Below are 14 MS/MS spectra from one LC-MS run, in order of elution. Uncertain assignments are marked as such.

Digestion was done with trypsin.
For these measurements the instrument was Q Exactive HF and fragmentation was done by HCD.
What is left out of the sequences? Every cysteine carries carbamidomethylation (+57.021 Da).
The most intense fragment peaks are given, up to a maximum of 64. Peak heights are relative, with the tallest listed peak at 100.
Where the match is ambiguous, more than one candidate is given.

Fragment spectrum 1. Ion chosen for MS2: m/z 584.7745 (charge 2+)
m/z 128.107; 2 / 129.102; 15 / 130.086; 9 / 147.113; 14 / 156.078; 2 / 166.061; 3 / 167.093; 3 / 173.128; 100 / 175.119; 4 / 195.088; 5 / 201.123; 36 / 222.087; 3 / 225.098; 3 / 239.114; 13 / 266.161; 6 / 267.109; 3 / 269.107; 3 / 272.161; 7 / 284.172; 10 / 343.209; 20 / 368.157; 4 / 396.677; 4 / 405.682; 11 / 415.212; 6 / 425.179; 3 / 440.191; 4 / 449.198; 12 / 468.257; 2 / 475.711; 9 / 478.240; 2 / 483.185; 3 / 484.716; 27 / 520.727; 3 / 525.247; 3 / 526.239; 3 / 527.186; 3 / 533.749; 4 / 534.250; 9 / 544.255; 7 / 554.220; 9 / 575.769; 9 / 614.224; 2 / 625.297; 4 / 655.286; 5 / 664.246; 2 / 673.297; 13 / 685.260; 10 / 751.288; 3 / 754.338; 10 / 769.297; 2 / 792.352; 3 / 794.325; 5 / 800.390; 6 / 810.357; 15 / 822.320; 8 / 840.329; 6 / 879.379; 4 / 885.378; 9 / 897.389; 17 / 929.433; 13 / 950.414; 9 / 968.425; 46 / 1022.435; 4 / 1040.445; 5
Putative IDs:
#1 TVASHEEMHK, 99%
What each peak is:
- y1-H2O, 129.10
- y1-NH3, 130.09
- y1, 147.11
- a2, 173.13
- b2, 201.12
- internal-SH, 225.10
- internal-HE-CO, 239.11
- y2-H2O, 266.16
- internal-HE, 267.11
- internal-MH, 269.11
- b3, 272.16
- y2, 284.17
- y6-H2O++, 396.68
- y6++, 405.68
- y3, 415.21
- internal-ASHE, 425.18
- y7-H2O++, 440.19
- y7++, 449.20
- y8-H2O++, 475.71
- b5-H2O, 478.24
- internal-SHEE, 483.19
- y8++, 484.72
- y9-H2O++, 525.25
- y4-H2O, 526.24
- y9++, 534.25
- y4, 544.26
- parent-H2O++, 575.77
- b6, 625.30
- y5-H2O, 655.29
- y5, 673.30
- b7, 754.34
- y6-H2O, 792.35
- y6, 810.36
- y7-H2O, 879.38
- b8, 885.38
- y7, 897.39
- y8-H2O, 950.41
- y8, 968.43
- b9, 1022.44

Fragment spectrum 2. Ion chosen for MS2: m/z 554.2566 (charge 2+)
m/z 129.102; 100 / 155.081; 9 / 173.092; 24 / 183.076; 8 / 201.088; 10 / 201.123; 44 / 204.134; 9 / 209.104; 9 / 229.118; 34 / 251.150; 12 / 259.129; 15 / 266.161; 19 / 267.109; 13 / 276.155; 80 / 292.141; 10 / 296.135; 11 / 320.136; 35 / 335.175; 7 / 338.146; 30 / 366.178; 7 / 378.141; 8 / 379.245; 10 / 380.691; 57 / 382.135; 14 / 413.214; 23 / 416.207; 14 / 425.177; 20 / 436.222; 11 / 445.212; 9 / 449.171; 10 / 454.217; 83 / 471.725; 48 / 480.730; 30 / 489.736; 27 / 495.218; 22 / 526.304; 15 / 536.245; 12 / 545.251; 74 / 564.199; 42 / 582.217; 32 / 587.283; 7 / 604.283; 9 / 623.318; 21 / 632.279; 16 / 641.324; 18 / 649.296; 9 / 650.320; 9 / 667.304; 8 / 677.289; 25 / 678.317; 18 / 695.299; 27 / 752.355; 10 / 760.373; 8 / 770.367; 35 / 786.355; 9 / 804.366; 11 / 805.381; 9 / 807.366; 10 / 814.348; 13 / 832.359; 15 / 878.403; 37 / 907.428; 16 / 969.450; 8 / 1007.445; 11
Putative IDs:
#1 EAHEDIHKE, 99%
What each peak is:
- a2, 173.09
- b2-H2O, 183.08
- b2, 201.09
- internal-DI-CO, 201.12
- internal-AH, 209.10
- internal-DI, 229.12
- internal-IH, 251.15
- y2-NH3, 259.13
- internal-HK, 266.16
- internal-HE, 267.11
- y2, 276.16
- b3-H2O, 320.14
- b3, 338.15
- internal-DIH, 366.18
- internal-IHK, 379.25
- internal-HED, 382.14
- y3, 413.21
- y7-H2O++, 445.21
- y7++, 454.22
- b8-H2O++, 471.73
- b8++, 480.73
- y8++, 489.74
- internal-HEDI, 495.22
- y4, 526.30
- parent-H2O++, 545.25
- b5-H2O, 564.20
- b5, 582.22
- y5-H2O, 623.32
- y5, 641.32
- a6, 667.30
- b6-H2O, 677.29
- b6, 695.30
- y6-H2O, 752.36
- y6, 770.37
- a7, 804.37
- b7-H2O, 814.35
- b7, 832.36
- y7, 907.43

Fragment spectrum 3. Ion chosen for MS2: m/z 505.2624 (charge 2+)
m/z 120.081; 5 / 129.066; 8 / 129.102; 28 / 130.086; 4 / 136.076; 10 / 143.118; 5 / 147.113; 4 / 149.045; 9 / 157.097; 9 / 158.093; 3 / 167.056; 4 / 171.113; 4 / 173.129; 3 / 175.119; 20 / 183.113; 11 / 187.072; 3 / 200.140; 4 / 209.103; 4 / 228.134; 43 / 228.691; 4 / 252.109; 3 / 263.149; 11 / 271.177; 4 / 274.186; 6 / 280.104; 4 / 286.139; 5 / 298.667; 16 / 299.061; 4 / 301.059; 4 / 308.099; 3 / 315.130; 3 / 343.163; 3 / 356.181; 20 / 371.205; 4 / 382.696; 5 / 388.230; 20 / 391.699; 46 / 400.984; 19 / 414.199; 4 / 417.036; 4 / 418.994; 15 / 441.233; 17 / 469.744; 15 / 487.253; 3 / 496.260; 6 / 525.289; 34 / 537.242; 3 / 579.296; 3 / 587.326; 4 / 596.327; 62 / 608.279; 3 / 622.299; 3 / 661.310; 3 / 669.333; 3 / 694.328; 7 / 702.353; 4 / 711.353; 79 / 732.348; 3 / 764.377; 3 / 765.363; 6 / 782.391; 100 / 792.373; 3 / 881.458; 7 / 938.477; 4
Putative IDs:
#1 AGVADAHNVR, 99%
What each peak is:
- b2, 129.07
- internal-GV-CO, 129.10
- internal-VA-CO, 143.12
- internal-GV, 157.10
- y1-NH3, 158.09
- internal-VA, 171.11
- y1, 175.12
- internal-AD, 187.07
- a3, 200.14
- internal-AH, 209.10
- b3, 228.13
- internal-HN, 252.11
- y2, 274.19
- internal-VAD, 286.14
- y5++, 298.67
- internal-GVAD, 343.16
- y6++, 356.18
- y3-NH3, 371.21
- y7-H2O++, 382.70
- y3, 388.23
- y7++, 391.70
- b5, 414.20
- y8++, 441.23
- y9++, 469.74
- parent-H2O++, 496.26
- y4, 525.29
- y5-NH3, 579.30
- y5, 596.33
- b7, 622.30
- y6-NH3, 694.33
- y6, 711.35
- y7-H2O, 764.38
- y7-NH3, 765.36
- y7, 782.39
- y8, 881.46
- y9, 938.48

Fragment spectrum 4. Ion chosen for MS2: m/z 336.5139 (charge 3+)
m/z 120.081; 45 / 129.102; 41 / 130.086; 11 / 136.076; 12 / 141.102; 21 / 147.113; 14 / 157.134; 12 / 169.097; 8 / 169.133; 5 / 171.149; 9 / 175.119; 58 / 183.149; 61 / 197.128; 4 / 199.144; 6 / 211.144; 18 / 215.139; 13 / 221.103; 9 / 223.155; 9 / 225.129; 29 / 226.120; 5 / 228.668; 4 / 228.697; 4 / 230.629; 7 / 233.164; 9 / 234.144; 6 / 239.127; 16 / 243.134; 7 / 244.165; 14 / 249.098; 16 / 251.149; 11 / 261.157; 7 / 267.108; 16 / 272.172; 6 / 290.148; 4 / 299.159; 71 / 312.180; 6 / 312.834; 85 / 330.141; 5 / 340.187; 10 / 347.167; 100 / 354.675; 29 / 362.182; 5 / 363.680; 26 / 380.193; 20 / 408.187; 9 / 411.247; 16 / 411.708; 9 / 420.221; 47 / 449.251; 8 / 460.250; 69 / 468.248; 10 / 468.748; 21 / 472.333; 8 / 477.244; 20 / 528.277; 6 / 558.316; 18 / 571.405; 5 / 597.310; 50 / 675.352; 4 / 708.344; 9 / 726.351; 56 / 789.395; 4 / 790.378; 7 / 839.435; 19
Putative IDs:
#1 APIEHIGDR, 99%
What each peak is:
- a2, 141.10
- b2, 169.10
- y1, 175.12
- internal-PI-CO, 183.15
- internal-PI, 211.14
- internal-IE-CO, 215.14
- internal-HI-CO, 223.16
- y4++, 230.63
- internal-IE, 243.13
- internal-EH-H2O, 249.10
- internal-HI, 251.15
- internal-EH, 267.11
- y2, 290.15
- y5++, 299.16
- y8+++, 312.83
- y3-NH3, 330.14
- internal-PIE, 340.19
- y3, 347.17
- y6-H2O++, 354.68
- internal-IEH-H2O, 362.18
- y6++, 363.68
- internal-IEH, 380.19
- y7-NH3++, 411.71
- y7++, 420.22
- y4, 460.25
- y8++, 468.75
- internal-PIEH, 477.24
- y5, 597.31
- y6-H2O, 708.34
- y6, 726.35
- y7, 839.44

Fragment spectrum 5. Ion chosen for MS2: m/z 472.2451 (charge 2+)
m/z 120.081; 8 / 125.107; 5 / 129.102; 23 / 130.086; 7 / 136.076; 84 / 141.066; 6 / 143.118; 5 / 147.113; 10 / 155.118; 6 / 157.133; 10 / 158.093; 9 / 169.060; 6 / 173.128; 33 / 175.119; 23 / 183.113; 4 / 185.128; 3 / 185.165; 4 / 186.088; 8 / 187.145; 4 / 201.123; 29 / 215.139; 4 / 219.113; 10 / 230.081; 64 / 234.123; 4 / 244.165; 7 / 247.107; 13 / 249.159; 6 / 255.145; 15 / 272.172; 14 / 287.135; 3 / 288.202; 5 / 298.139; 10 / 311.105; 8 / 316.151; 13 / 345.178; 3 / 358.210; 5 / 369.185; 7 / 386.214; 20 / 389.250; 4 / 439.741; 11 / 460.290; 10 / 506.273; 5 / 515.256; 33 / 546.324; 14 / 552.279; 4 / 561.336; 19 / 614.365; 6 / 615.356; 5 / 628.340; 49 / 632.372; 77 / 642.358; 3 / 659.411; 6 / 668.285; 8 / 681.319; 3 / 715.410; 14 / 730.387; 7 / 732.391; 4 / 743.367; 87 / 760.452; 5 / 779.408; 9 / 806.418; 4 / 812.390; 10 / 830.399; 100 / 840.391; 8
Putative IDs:
#1 YM[Oxidation]ATATLR selected as M+1, 90%
#2 LSDNPEIR, 5%
What each peak is for the leading candidate:
- Imm-Y, 136.08
- y1-NH3, 158.09
- y1, 175.12
- b2-CH4SO, 247.11
- y2, 288.20
- b2, 311.11
- internal-ATAT, 345.18
- y3, 389.25
- parent-CH4SO++, 439.74
- y4, 460.29
- y5, 561.34
- y6-H2O, 614.37
- y6, 632.37
- y7-CH4SO, 715.41
- y7, 779.41

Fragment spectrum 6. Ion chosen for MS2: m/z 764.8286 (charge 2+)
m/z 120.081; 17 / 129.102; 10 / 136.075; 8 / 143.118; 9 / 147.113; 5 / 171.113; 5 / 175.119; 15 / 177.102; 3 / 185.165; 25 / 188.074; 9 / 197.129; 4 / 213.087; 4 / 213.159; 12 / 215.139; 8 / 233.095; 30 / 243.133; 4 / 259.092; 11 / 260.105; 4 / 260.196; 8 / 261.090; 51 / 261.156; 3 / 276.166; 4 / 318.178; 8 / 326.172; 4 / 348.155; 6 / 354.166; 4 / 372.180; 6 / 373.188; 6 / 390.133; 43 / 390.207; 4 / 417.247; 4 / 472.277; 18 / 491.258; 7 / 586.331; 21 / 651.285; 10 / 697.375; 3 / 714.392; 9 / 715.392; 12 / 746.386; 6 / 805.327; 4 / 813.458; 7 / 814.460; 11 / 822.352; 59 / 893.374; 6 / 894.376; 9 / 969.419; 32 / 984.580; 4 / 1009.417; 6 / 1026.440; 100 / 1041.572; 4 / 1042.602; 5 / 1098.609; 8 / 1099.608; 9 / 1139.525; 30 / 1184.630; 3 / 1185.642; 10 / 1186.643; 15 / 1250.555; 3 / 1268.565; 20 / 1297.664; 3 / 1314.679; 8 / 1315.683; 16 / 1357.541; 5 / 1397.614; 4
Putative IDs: unidentified

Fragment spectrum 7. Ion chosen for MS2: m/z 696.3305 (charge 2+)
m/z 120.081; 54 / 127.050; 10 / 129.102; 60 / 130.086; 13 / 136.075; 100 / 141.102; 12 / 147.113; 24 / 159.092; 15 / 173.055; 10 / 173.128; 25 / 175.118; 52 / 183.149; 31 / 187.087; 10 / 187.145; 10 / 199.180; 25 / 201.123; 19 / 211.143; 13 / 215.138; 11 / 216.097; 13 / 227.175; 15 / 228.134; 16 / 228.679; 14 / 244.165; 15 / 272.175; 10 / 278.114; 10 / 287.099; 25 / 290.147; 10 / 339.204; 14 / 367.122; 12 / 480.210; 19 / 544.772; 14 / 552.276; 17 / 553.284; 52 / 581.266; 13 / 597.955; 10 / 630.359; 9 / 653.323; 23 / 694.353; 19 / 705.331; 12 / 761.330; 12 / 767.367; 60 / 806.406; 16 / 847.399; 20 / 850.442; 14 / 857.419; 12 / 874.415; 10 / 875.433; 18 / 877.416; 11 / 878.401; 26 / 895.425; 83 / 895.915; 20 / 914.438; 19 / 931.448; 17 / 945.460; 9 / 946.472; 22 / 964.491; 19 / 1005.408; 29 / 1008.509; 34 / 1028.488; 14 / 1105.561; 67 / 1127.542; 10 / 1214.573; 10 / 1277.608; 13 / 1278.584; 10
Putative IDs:
#1 N[Deamidated]GNPLQNTYVDR, 90%
#2 NGN[Deamidated]PLQNTYVDR, 5%
What each peak is for the leading candidate:
- Imm-Y, 136.08
- b2, 173.06
- y1, 175.12
- internal-PL-CO, 183.15
- internal-PL, 211.14
- internal-NT, 216.10
- b3, 287.10
- y2, 290.15
- internal-PLQ, 339.20
- b4-NH3, 367.12
- b5-NH3, 480.21
- y9-NH3++, 544.77
- y4, 552.28
- y9++, 553.28
- y5, 653.32
- y6, 767.37
- y7-H2O, 877.42
- y7-NH3, 878.40
- y7, 895.43
- y8, 1008.51
- y9, 1105.56

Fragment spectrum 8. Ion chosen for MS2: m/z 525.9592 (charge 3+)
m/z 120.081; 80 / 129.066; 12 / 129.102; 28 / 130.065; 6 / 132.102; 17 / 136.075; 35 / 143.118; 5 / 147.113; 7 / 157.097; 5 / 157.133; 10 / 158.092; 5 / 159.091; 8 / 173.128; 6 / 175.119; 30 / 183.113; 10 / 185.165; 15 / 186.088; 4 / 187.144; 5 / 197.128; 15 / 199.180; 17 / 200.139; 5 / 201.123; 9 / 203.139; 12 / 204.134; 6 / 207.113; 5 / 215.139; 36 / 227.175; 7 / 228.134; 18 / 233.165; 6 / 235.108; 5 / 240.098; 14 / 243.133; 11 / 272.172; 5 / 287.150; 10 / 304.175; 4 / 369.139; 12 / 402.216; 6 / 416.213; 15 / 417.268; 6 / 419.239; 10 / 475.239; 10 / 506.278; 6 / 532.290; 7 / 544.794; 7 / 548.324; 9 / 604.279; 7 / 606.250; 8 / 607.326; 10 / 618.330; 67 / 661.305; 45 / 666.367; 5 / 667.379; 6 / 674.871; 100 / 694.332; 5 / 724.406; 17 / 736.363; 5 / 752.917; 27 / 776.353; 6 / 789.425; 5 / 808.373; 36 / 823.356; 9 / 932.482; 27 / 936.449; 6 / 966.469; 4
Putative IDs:
#1 AGVIFRPVE[Methyl]SSPFR, 75%
What each peak is:
- Imm-F, 120.08
- b2, 129.07
- internal-GV-CO, 129.10
- internal-GV, 157.10
- y1-NH3, 158.09
- y1, 175.12
- internal-PV, 197.13
- a3, 200.14
- internal-VE[Methyl]-CO, 215.14
- b3, 228.13
- internal-VE[Methyl], 243.13
- y2-H2O, 304.18
- y3-NH3, 402.22
- y3, 419.24
- y9++, 544.79
- y10++, 618.33
- y11++, 674.87
- y12++, 724.41
- y6, 736.36
- y13++, 752.92
- y8, 932.48

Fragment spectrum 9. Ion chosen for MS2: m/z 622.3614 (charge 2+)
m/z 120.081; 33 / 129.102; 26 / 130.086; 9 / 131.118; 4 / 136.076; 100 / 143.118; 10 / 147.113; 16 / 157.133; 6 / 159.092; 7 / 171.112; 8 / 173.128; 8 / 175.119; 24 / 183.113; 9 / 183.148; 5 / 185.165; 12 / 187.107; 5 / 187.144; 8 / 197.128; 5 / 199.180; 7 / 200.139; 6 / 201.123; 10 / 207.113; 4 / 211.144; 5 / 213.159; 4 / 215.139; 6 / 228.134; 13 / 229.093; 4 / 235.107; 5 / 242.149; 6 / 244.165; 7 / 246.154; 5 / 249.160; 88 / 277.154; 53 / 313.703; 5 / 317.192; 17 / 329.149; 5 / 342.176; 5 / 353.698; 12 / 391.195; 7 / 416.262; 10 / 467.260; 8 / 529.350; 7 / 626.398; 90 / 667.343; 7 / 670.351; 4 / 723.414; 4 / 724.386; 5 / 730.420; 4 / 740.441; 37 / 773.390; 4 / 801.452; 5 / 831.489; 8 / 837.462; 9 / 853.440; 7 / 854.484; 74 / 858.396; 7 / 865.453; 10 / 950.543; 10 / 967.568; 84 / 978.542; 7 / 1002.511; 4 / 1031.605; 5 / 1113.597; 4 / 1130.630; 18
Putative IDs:
#1 IYLNNPLVAAR, 99%
What each peak is:
- Imm-Y, 136.08
- internal-VA-CO, 143.12
- internal-VA, 171.11
- y1, 175.12
- internal-PL-CO, 183.15
- internal-LV-CO, 185.17
- internal-LN-CO, 200.14
- internal-PL, 211.14
- internal-LV, 213.16
- internal-LN, 228.13
- internal-NN, 229.09
- internal-VAA, 242.15
- y2, 246.15
- a2, 249.16
- b2, 277.15
- y6++, 313.70
- y3, 317.19
- internal-LNN, 342.18
- internal-YLN, 391.20
- y4, 416.26
- y5, 529.35
- y6, 626.40
- y7-NH3, 723.41
- y7, 740.44
- y8-NH3, 837.46
- y8, 854.48
- y9-NH3, 950.54
- y9, 967.57
- y10-NH3, 1113.60
- y10, 1130.63

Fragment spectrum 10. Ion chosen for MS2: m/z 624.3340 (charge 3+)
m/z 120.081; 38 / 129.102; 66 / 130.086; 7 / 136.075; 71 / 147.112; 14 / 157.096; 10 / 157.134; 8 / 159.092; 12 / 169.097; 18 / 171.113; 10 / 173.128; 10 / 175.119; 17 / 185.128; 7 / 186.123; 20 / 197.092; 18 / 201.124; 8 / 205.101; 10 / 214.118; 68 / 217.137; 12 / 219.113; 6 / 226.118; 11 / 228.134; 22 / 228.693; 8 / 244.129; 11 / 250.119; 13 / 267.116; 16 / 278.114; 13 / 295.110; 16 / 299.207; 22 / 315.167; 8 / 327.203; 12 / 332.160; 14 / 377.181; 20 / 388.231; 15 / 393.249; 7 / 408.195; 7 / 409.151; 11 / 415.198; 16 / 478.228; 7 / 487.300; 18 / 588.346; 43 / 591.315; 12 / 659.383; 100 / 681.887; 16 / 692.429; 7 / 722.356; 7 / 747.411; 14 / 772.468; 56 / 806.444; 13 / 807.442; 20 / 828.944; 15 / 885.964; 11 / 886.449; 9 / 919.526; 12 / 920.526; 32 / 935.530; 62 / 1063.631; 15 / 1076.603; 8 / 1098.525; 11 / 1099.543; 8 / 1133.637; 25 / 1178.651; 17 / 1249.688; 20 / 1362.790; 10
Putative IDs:
#1 VNYMLADKYIATVNVR selected as M+1, 99%
What each peak is:
- Imm-Y, 136.08
- internal-LA-CO, 157.13
- internal-TV-CO, 173.13
- y1, 175.12
- internal-LA, 185.13
- a2, 186.12
- b2-NH3, 197.09
- internal-TV, 201.12
- b2, 214.12
- internal-DK, 244.13
- internal-NY-CO, 250.12
- internal-YM-CO, 267.12
- internal-NY, 278.11
- internal-YM, 295.11
- internal-ADK, 315.17
- b3, 377.18
- y3, 388.23
- internal-YML, 408.20
- internal-NYM, 409.15
- internal-ADKY, 478.23
- y4, 487.30
- y5, 588.35
- y6, 659.38
- y12++, 681.89
- y13++, 747.41
- y7, 772.47
- y14++, 828.94
- y15++, 885.96
- y8, 935.53
- y9, 1063.63
- b9, 1098.53
- y10, 1178.65
- y11, 1249.69

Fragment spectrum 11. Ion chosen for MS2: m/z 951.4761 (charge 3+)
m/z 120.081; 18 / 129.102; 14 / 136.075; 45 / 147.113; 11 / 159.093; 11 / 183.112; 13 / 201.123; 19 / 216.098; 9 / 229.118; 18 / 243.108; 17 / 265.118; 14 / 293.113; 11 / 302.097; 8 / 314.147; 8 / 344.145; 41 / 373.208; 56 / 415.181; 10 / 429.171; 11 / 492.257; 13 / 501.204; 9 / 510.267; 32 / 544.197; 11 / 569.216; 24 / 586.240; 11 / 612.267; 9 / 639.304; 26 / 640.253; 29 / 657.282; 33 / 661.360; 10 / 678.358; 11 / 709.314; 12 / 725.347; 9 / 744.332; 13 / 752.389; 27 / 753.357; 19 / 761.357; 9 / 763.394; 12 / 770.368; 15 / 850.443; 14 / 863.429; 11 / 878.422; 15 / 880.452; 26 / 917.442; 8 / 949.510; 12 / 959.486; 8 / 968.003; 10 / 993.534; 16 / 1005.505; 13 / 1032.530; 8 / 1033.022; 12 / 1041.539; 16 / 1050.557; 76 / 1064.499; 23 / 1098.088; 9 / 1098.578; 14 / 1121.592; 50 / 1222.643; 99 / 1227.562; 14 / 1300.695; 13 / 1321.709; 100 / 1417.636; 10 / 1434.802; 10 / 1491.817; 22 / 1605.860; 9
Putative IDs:
#1 LDDAGNALFNTNNGIVTAGLQIEHPEK selected as M+1, 99%
What each peak is:
- Imm-F, 120.08
- y1-H2O, 129.10
- y1, 147.11
- a2, 201.12
- internal-NT, 216.10
- b2, 229.12
- internal-AGN, 243.11
- internal-DDA, 302.10
- internal-AGNA, 314.15
- b3, 344.15
- y3, 373.21
- b4, 415.18
- y4-H2O, 492.26
- y4, 510.27
- b6-NH3, 569.22
- b6, 586.24
- y5, 639.30
- b7-NH3, 640.25
- b7, 657.28
- y12++, 661.36
- y6, 752.39
- b8, 770.37
- y7-NH3, 863.43
- y7, 880.45
- b9, 917.44
- y18-NH3++, 959.49
- y18++, 968.00
- y8, 993.53
- y19-NH3++, 1033.02
- y19++, 1041.54
- y9, 1050.56
- y10, 1121.59
- y11, 1222.64
- y12, 1321.71
- b14, 1417.64
- y13, 1434.80
- y14, 1491.82
- y15, 1605.86

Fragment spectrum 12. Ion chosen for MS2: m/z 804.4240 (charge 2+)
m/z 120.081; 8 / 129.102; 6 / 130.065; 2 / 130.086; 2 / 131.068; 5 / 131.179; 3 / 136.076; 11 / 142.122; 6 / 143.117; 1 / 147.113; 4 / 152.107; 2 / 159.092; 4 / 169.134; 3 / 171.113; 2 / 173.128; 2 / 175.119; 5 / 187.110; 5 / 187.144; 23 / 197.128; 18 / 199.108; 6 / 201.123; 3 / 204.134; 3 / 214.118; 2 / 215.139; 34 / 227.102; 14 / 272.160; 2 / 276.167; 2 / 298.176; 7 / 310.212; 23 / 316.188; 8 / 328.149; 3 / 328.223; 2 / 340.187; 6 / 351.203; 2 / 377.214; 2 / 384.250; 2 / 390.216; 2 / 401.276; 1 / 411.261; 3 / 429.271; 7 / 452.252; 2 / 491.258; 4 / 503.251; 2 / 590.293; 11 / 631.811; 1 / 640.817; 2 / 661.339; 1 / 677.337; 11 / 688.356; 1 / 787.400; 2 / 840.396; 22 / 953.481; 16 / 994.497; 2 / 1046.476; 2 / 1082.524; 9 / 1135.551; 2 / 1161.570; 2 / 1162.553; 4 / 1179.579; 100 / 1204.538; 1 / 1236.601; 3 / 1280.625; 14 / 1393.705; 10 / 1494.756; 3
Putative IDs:
#1 LTITPE[Methyl]VYWNTTR, 30%
What each peak is:
- Imm-Y, 136.08
- Imm-W, 159.09
- internal-TP-CO, 171.11
- y1, 175.12
- a2, 187.14
- b2-H2O, 197.13
- internal-TP, 199.11
- b2, 215.14
- y2, 276.17
- internal-TIT-H2O, 298.18
- b3-H2O, 310.21
- internal-TIT, 316.19
- b3, 328.22
- internal-PE[Methyl]V, 340.19
- y3, 377.21
- a4, 401.28
- b4-H2O, 411.26
- b4, 429.27
- y4, 491.26
- internal-PE[Methyl]VY, 503.25
- y9++, 590.29
- y10-H2O++, 631.81
- y10++, 640.82
- y5, 677.34
- y11-H2O++, 688.36
- y6, 840.40
- y8, 1082.52
- y9-H2O, 1161.57
- y9-NH3, 1162.55
- y9, 1179.58
- y10, 1280.63
- y11, 1393.71
- y12, 1494.76

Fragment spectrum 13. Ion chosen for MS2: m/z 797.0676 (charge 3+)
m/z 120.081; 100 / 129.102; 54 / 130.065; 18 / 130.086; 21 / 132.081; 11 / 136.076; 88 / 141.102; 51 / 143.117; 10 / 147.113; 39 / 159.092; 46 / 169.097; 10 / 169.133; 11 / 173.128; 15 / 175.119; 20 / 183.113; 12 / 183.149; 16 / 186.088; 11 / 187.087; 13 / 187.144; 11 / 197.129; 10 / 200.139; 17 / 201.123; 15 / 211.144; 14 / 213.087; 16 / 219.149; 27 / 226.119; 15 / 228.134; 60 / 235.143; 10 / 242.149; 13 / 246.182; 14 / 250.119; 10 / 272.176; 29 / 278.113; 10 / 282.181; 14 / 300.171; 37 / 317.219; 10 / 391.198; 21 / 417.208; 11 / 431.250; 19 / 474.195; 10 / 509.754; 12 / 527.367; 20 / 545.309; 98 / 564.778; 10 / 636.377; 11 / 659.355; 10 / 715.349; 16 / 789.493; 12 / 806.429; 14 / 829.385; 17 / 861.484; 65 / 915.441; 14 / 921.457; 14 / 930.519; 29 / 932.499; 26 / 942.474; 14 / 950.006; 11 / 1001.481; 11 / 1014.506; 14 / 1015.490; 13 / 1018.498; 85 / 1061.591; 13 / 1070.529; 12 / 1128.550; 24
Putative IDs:
#1 LWWDKADVNLQPDFNPPFGK selected as M+2, 99%
What each peak is:
- Imm-F, 120.08
- y1-H2O, 129.10
- y1-NH3, 130.09
- y1, 147.11
- Imm-W, 159.09
- a2, 272.18
- b2, 300.17
- y9++, 509.75
- y5, 545.31
- b9++, 564.78
- y6, 659.36
- y7, 806.43
- b7, 915.44
- y8, 921.46
- y17-H2O++, 942.47
- y9-NH3, 1001.48
- b8, 1014.51
- y9, 1018.50
- b9, 1128.55

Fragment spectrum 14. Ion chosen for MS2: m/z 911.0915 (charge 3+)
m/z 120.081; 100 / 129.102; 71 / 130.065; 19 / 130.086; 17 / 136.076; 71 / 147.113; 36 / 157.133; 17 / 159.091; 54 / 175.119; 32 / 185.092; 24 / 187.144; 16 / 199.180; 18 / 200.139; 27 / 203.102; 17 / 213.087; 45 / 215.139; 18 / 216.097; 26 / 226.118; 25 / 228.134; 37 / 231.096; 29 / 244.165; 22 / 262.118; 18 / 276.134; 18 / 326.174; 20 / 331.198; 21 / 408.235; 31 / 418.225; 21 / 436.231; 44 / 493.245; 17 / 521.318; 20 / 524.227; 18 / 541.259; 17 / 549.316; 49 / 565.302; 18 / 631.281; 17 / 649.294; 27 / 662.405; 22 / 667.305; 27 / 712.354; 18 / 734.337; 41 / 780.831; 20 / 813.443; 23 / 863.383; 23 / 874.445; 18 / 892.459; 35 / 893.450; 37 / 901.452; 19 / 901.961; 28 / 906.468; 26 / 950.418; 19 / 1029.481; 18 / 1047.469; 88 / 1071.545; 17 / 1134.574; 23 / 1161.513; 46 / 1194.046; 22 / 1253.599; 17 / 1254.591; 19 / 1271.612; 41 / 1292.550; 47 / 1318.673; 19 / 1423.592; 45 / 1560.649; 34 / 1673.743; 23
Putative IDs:
#1 ETINTQAWILHMMNPSEGWANMR selected as M+1, 99%
What each peak is:
- Imm-W, 159.09
- y1, 175.12
- a2, 203.10
- b2-H2O, 213.09
- b2, 231.10
- b3-H2O, 326.17
- b5-H2O, 541.26
- y6, 734.34
- y13++, 780.83
- y7, 863.38
- y8, 950.42
- y9, 1047.47
- y10, 1161.51
- y20++, 1194.05
- y11, 1292.55
- y12, 1423.59
- y13, 1560.65
- y14, 1673.74